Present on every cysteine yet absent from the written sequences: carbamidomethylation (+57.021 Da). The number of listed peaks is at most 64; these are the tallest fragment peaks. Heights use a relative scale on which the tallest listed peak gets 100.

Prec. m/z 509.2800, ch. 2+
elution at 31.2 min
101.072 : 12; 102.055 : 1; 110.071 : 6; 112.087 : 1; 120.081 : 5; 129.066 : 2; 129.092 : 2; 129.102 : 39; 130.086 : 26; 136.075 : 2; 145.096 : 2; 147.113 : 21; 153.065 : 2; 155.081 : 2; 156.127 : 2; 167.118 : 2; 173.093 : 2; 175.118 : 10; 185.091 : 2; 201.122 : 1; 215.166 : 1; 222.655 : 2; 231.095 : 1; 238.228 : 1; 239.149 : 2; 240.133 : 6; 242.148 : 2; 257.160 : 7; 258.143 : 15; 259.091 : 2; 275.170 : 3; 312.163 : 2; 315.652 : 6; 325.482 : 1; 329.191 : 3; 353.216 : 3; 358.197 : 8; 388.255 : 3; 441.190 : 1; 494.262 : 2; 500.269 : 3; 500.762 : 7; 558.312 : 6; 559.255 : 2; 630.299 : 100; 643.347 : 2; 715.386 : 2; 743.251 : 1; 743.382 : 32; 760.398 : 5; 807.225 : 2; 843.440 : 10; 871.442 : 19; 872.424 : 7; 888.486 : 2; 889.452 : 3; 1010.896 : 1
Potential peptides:
* TVSVNEIQK: leaning, 65%
What each peak is:
101.072 : 12 Q immonium; 102.055 : 1 E immonium; 110.071 : 6 ?; 112.087 : 1 ?; 120.081 : 5 ?; 129.066 : 2 ?; 129.092 : 2 ?; 129.102 : 39 y1-H2O; 130.086 : 26 y1-NH3; 136.075 : 2 ?; 145.096 : 2 ?; 147.113 : 21 y1; 153.065 : 2 ?; 155.081 : 2 ?; 156.127 : 2 ?; 167.118 : 2 ?; 173.093 : 2 ?; 175.118 : 10 ?; 185.091 : 2 ?; 201.122 : 1 b2; 215.166 : 1 ?; 222.655 : 2 ?; 231.095 : 1 ?; 238.228 : 1 ?; 239.149 : 2 ?; 240.133 : 6 ?; 242.148 : 2 int(IQ); 257.160 : 7 y2-H2O; 258.143 : 15 y2-NH3; 259.091 : 2 ?; 275.170 : 3 y2; 312.163 : 2 ?; 315.652 : 6 ?; 325.482 : 1 ?; 329.191 : 3 ?; 353.216 : 3 ?; 358.197 : 8 ?; 388.255 : 3 y3; 441.190 : 1 ?; 494.262 : 2 ?; 500.269 : 3 precursor-H2O++; 500.762 : 7 precursor-NH3++; 558.312 : 6 ?; 559.255 : 2 ?; 630.299 : 100 b6; 643.347 : 2 ?; 715.386 : 2 ?; 743.251 : 1 ?; 743.382 : 32 b7; 760.398 : 5 ?; 807.225 : 2 ?; 843.440 : 10 ?; 871.442 : 19 b8; 872.424 : 7 ?; 888.486 : 2 ?; 889.452 : 3 ?; 1010.896 : 1 ?

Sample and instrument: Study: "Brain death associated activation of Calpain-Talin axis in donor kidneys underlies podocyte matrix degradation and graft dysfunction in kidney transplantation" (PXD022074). The sample comes from Homo sapiens. Sample conditions: run type: fraction series; material: kidney cortex biopsy, pooled; fraction: gel slice 15. The protease used was trypsin. Acquired on Q Exactive HF.